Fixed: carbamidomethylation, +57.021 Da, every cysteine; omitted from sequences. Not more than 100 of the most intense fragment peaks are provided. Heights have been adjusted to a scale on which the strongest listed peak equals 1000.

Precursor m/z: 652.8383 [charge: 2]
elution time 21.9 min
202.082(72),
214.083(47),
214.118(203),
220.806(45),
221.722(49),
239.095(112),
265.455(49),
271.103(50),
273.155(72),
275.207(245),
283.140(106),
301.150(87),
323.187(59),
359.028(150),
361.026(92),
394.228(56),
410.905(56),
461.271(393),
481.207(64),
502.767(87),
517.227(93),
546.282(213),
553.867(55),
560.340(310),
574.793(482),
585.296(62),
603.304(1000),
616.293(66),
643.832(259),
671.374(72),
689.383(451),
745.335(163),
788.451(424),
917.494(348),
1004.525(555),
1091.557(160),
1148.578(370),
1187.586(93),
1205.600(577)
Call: VGGSSEVEVGEKK - 99%
Error: +0.1 ppm; Cleavages seen: 10 of 12; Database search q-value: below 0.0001; From protein: Mitochondrial heat shock protein 60-like protein (CTHT_0006080, G0RYB3); Protein positions: 408-420; Observed mass: 1303.662 Da; Stretches of unproven order: G10-E11
Annotation: 275.21 y2 | 461.27 y4 | 560.34 y5 | 689.38 y6 | 788.45 y7 | 917.49 y8 | 1004.53 y9 | 502.77 y9(2+) | 1091.56 y10 | 546.28 y10(2+) | 1148.58 y11 | 574.79 y11(2+) | 1205.60 y12 | 603.30 y12(2+) | 214.12 b3 | 301.15 b4 | 517.23 b6 | 616.29 b7 | 745.34 b8 | 671.37 y6-H2O | 1187.59 y12-H2O | 283.14 b4-H2O | 273.16 a4 | 643.83 p-H2O(2+) | 202.08 internal GGS

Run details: Sample organism: Thermochaetoides thermophila. Sample details: material: purified mitochondrial complex I. The digesting enzyme was trypsin. Data were collected with HCD fragmentation on Orbitrap Fusion Lumos.